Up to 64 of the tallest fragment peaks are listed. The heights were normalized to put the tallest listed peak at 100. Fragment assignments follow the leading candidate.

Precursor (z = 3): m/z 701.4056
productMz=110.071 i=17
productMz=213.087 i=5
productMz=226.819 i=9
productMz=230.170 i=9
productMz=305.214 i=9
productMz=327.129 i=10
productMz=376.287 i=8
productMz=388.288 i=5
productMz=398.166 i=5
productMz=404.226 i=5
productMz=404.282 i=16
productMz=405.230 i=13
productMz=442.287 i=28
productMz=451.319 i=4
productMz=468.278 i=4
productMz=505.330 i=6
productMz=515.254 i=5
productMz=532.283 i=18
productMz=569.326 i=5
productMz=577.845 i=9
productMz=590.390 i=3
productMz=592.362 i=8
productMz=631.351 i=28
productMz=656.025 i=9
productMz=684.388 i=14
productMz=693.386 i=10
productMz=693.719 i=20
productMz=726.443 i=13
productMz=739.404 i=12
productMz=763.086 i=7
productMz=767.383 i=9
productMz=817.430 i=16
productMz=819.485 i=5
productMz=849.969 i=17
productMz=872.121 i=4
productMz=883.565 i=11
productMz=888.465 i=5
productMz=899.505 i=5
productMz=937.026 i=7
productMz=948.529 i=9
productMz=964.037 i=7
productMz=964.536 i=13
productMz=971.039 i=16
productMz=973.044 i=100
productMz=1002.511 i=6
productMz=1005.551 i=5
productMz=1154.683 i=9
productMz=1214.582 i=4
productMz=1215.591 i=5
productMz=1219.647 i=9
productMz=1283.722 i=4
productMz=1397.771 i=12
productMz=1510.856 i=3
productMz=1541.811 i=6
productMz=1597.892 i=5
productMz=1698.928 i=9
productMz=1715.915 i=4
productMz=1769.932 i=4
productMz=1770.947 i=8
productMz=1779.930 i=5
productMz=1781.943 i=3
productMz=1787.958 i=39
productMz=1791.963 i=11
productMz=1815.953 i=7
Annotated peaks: 305.214 whole tag, 376.287 a1, 404.282 b1, 442.287 y4^2+, 505.330 b2, 577.845 y7^2+, 590.390 y2-NH3, 592.362 b3, 819.485 b5, 849.969 y12^2+, 883.565 y4, 948.529 b6, 1005.551 b7, 1154.683 y7, 1219.647 b9, 1283.722 y8, 1397.771 y9, 1510.856 y10, 1597.892 y11, 1698.928 y12
Best candidate: [+304.2071]-VTSINEGVDYLK[+304.2071]R
Estimated confidence: 0.99
Modifications: a TMTpro tag on the N-terminus and a TMTpro tag on K12; Share of listed intensity explained: 26%; Bond coverage: 8 of 12; Source protein: Uncharacterized protein (Bd2744, Q6MJM8); Precursor neutral mass: 2101.195 Da
Another precursor seems to contribute: [+304.2071]-YTITFSRDEDK[+304.2071]LHAPDNAWVQQTR/5 at m/z 700.77, with 404.226 y3, 532.283 y4, 569.326 b2, 631.351 y5, 817.430 y6, 888.465 y7, 1002.511 y8, 1214.582 y10

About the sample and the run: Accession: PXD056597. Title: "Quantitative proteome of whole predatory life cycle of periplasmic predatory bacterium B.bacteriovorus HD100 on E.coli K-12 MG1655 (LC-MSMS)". The material is from Bdellovibrio bacteriovorus HD100. The sample was digested using trypsin. The peptides were measured on Orbitrap Fusion Lumos.